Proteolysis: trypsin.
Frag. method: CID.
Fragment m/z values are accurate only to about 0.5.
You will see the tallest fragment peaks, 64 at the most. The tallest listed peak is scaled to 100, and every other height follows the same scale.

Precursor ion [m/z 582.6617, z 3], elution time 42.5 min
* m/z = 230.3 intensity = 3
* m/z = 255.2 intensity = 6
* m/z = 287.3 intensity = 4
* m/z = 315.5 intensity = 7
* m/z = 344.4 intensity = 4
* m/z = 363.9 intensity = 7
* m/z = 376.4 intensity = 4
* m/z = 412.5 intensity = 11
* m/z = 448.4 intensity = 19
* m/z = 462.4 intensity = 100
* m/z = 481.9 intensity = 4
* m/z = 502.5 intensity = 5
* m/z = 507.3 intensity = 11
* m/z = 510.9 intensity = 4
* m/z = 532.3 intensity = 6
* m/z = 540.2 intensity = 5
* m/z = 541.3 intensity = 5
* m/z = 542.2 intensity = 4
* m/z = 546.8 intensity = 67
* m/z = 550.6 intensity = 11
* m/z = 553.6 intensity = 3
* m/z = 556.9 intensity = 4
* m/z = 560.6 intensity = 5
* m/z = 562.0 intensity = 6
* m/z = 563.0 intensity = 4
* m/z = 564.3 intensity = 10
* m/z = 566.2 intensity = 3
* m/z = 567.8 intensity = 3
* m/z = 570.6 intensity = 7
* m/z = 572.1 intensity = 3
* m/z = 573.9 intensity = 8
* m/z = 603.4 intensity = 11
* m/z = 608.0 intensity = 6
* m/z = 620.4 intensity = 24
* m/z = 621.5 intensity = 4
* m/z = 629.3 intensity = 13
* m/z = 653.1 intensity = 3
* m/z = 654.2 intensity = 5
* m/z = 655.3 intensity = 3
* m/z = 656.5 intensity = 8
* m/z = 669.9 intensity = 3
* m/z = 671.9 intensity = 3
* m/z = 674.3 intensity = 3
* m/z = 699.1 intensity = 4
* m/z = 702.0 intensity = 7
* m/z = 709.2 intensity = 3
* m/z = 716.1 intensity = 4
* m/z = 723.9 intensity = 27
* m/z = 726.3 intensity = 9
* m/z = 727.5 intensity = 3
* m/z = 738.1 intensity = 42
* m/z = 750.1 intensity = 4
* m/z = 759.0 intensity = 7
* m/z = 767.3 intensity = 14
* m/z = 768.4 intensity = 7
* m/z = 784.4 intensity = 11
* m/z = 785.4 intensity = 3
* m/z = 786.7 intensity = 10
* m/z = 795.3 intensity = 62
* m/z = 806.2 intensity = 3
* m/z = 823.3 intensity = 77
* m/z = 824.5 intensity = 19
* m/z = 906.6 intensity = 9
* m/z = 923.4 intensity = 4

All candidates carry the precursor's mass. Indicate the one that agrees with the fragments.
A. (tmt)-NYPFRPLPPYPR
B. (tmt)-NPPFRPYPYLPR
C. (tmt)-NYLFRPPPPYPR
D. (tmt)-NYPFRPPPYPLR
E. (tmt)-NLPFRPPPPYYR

Choice C, (tmt)-NYLFRPPPPYPR.

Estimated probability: 99%
Fragment assignments:
mz,ion
462.4,b5^2
823.3,y7
738.1,b10^2
620.4,b3 or y10^2
824.5,y7 isotope
767.3,b4
629.3,y5
603.4,b3-17
507.3,b2
412.5,y7^2
786.7,b11^2
726.3,y6
656.5,b9^2
702.0,y11^2
768.4,b4 isotope
532.3,y4
608.0,b8^2
510.9,b6^2
923.4,b5
727.5,y6 isotope